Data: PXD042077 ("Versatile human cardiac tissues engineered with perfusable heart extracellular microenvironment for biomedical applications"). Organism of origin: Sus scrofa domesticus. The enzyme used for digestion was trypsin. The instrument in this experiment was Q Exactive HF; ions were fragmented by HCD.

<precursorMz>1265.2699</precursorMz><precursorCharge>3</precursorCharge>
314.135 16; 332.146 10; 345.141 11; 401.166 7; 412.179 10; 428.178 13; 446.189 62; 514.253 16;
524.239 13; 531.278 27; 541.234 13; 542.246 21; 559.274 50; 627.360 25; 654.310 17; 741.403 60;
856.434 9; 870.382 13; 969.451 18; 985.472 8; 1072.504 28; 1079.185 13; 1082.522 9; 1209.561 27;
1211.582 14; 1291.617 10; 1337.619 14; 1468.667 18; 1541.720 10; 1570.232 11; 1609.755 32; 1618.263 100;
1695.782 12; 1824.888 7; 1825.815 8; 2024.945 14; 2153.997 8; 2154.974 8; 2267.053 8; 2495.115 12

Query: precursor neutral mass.
Neutral mass = 3 × (m/z − 1.00728) = 3792.788 Da.

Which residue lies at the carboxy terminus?
R (arginine).

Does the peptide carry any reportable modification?
The answer is no.

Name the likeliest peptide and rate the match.
- TTENIPGGAEEISEVLESLENLMQHSEDNPNQIR | very high

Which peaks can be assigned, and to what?
y29²⁺ (1618.263), b4 (446.189), y6 (741.403), b5 (559.274), y29-NH3²⁺ (1609.755), y9 (1072.504), a5 (531.278), y10 (1209.561), y5 (627.360), b5-NH3 (542.246), y12 (1468.667), y16²⁺ (969.451), b3-H2O (314.135), y11 (1337.619), y17 (2024.945), b4-H2O (428.178), y14 (1695.782), int(TEN) (345.141), y22²⁺ (1291.617), b3 (332.146), y7 (856.434), y18 (2153.997), y8 (985.472), y19 (2267.053)

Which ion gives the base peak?
m/z 1618.263: y29²⁺, the last 29 residues (PGGAEEISEVLESLENLMQHSEDNPNQIR), charge 2+.